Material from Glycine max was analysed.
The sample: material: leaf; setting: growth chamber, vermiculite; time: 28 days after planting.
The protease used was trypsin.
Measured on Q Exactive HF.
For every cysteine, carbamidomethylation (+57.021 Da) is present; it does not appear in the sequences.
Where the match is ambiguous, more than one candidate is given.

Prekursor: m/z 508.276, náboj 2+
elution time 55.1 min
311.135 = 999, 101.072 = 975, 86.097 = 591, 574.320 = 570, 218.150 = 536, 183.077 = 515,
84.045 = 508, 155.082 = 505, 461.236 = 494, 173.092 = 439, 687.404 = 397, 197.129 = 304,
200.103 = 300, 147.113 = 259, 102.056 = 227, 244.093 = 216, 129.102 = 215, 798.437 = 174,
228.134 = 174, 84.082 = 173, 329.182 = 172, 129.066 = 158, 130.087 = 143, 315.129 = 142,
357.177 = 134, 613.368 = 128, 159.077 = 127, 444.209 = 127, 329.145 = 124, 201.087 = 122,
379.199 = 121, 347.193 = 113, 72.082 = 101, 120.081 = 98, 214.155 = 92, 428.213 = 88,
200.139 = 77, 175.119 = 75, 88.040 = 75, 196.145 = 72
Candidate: EAQLLNEAK
How sure: 99%
Molecular formula: C43H74N12O16 | Bonds covered: 7 of 8 | From protein: glutamate synthase (ferredoxin) (LOC548016, I1N8S9) | Species: Glycine max | Measured neutral mass: 1014.537 Da
Matched peaks:
| m/z | ion |
|---|---|
| 84.045 | imm(E-18) |
| 84.082 | imm(K-17) |
| 86.097 | imm(L/I) |
| 101.072 | imm(Q) |
| 102.056 | a1 |
| 129.102 | y1-18 |
| 130.087 | y1-17 |
| 147.113 | y1 |
| 173.092 | a2 |
| 183.077 | b2-18 |
| 200.103 | int AQ |
| 200.139 | y2-18 |
| 201.087 | b2 |
| 218.150 | y2 |
| 228.134 | int LN |
| 244.093 | int NE |
| 311.135 | b3-18 |
| 315.129 | int NEA |
| 329.145 | b3 |
| 329.182 | y3-18 |
| 347.193 | y3 |
| 357.177 | int LNE |
| 428.213 | int LNEA |
| 444.209 | y4-17 |
| 461.236 | y4 |
| 574.320 | y5 |
| 687.404 | y6 |
| 798.437 | y7-17 |